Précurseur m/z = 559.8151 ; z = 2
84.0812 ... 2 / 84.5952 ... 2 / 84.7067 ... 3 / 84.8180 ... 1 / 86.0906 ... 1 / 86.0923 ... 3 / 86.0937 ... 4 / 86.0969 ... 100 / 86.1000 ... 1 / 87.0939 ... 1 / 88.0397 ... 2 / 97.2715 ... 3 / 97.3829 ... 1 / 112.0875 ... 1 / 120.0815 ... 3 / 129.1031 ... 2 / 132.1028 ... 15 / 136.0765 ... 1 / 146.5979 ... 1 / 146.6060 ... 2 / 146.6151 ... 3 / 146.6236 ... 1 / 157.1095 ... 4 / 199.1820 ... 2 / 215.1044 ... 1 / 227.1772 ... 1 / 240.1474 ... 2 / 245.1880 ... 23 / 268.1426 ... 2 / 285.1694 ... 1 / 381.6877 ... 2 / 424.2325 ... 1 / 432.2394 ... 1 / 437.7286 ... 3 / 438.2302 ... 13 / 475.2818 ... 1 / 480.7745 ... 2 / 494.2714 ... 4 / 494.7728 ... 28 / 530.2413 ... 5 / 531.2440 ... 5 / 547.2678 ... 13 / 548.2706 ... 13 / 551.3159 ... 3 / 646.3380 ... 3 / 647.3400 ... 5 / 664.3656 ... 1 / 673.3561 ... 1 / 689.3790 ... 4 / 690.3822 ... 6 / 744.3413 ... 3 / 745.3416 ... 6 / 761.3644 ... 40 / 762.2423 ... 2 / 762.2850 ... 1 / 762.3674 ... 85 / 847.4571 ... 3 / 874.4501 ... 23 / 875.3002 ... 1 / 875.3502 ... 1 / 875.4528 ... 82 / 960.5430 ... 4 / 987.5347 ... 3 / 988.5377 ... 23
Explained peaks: 132.1028 -> y1 +I, 245.1880 -> y2 +L, 285.1694 -> b2 +RQ, 432.2394 -> b3 +F, 547.2678 -> b4 +D, 646.3380 -> b5 +V, 761.3644 -> b6 +D, 874.4501 -> b7 +I, 437.7286 -> b7^2+, 987.5347 -> b8 +L, 494.2714 -> b8^2+, 227.1772 -> y2-18, 268.1426 -> b2-17, 530.2413 -> b4-17, 744.3413 -> b6-17, 215.1044 -> internal DV, 86.0969 -> imm. L/I, 88.0397 -> imm. D, 112.0875 -> imm. R-17, 120.0815 -> imm. F
Top candidate: RQFDVDILI - very strong
Modifications: none
Intensity explained: 43%
Backbone bonds with an ion: 7 of 8
Protein match: Vacuolar protein sorting-associated protein 29 (VPS29, Q9UBQ0)
Residues: 104-112
Taxon: Homo sapiens
Precursor neutral mass: 1117.616 Da
Residues the ladder does not order: R1-Q2

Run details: Organism: Homo sapiens. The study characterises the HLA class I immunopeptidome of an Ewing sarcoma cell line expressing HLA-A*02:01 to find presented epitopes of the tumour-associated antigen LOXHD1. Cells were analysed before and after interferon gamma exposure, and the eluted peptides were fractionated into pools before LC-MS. Sample conditions: run type: fraction series; strain: SK-N-MC expressing HLA-A*02:01; material: cells; health: Ewing sarcoma; treatment: interferon gamma; dose: 100 IU/mL; time: 24 h; extract: HLA class I peptides (bb7.2 immunoprecipitation); fraction: 3. Measurement was carried out with no protease digestion. The instrument was Orbitrap Fusion, and the fragmentation method was HCD.